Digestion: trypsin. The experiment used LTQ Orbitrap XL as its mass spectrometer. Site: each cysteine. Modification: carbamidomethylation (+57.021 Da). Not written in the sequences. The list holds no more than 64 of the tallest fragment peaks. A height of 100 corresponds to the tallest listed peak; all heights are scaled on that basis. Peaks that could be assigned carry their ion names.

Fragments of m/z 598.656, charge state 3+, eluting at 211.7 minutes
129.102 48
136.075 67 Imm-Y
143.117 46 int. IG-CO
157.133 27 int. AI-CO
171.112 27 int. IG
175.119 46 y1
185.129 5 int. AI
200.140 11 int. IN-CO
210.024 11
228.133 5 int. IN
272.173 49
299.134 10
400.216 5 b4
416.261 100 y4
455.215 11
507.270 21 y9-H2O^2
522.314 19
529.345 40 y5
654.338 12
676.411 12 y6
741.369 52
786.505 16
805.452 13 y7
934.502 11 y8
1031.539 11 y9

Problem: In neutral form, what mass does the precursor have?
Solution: From (m/z − 1.00728) × 3 we get 1792.946 Da.

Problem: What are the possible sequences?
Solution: TAINIYSPEEFIGIAR
Confidence: probable

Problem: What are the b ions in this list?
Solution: b4.